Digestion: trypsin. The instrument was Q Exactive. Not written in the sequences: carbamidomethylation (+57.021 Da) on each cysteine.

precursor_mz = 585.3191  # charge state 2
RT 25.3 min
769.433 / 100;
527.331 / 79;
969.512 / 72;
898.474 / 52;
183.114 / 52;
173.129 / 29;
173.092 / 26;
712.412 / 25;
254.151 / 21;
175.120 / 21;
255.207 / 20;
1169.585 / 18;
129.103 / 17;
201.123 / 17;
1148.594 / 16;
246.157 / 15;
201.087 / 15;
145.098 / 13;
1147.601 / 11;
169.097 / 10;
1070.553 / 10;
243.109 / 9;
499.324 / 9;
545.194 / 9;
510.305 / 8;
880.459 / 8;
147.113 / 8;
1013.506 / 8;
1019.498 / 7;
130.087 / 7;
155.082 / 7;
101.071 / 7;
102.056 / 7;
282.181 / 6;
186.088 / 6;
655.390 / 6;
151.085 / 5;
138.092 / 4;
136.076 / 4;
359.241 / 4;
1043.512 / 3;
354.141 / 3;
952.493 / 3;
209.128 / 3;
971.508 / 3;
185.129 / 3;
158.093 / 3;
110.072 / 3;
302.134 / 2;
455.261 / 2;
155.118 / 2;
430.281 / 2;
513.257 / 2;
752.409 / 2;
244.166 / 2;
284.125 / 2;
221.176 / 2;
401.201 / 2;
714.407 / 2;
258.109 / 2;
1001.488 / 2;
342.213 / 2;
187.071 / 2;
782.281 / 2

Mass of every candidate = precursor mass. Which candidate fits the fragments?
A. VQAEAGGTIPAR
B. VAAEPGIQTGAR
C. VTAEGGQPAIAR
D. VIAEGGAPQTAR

Answer: C (VTAEGGQPAIAR). The matched b and y ions number 3 for A, 3 for B, 13 for C and 3 for D.

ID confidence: 0.99
Matched peaks: 175.12 = y1+, 246.16 = y2+, 359.24 = y3+, 430.28 = y4+, 527.33 = y5+, 655.39 = y6+, 712.41 = y7+, 769.43 = y8+, 898.47 = y9+, 969.51 = y10+, 1070.55 = y11+, 201.12 = b2+, 401.20 = b4+, 158.09 = y1-NH3+, 342.21 = y3-NH3+, 510.31 = y5-NH3+, 752.41 = y8-NH3+, 880.46 = y9-H2O+, 952.49 = y10-NH3+, 183.11 = b2-H2O+, 254.15 = b3-H2O+, 173.13 = a2+, 244.17 = a3+, 145.10 = internal TA-CO, 155.08 = internal TA-H2O, 169.10 = internal PA, 173.09 = internal TA, 185.13 = internal AI, 186.09 = internal GQ, 187.07 = internal EG, 201.09 = internal AE, 243.11 = internal GGQ, 258.11 = internal AEG, 282.18 = internal PAI, 284.13 = internal TAE-H2O, 302.13 = internal TAE, 101.07 = Imm-Q, 102.06 = Imm-E